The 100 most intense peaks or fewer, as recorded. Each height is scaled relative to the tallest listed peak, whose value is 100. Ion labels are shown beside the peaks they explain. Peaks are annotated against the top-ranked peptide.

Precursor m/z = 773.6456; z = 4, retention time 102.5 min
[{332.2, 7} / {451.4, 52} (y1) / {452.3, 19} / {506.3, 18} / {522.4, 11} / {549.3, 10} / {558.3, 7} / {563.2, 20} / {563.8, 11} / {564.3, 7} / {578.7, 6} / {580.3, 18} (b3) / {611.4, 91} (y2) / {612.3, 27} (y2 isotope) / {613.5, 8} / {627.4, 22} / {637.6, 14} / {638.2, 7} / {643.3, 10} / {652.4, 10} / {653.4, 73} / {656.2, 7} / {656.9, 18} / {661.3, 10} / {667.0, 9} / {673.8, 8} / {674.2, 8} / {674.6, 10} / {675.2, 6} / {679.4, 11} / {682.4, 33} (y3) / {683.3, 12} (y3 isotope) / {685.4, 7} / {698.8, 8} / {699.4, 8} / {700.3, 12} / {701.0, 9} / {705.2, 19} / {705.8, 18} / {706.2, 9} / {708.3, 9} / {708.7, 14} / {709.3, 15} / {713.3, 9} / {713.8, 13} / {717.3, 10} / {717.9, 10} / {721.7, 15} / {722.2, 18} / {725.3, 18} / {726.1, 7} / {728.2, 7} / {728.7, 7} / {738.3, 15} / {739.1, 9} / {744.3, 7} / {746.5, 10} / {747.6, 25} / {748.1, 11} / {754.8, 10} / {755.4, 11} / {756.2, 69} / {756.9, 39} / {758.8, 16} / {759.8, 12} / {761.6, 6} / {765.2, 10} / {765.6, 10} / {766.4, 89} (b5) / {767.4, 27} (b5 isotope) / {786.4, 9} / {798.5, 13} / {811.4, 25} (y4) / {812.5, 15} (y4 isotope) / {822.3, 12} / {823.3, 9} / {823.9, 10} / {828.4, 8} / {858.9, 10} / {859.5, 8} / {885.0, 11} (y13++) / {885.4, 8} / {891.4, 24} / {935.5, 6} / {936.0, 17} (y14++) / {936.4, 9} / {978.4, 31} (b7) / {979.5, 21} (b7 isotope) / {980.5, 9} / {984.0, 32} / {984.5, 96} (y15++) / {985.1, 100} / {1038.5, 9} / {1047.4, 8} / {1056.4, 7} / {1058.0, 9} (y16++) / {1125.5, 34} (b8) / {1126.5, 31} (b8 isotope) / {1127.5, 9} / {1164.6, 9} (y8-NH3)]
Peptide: [TMTpro]-FGAGEPDFPTPDYIVEAAVEAC[Carbamidomethyl]K[TMTpro]
ID confidence: firm
PTMs: a TMTpro tag on the N-terminus, carbamidomethylation on C22 and a TMTpro tag on K23
Elemental formula: C128[13C]14H213N27[15N]4O43S
Monoisotopic mass: 3090.5505 Da
Cleavages seen: 10 of 22
Source protein: Aminotransferase (KY5_4777c, A0A291QEE0)
Residues: 56-78
Protein's organism: Streptomyces formicae
Observed mass: 3090.553 Da
Order taken from the database: F1-A3, G4-E5, P6-D7, P11-V19

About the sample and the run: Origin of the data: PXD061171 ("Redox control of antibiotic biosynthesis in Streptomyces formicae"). Species: Streptomyces formicae. Protein cleavage by trypsin. Fragment spectra were generated by CID and measured on Orbitrap Eclipse. MS2 resolution: low (0.5 m/z tolerance).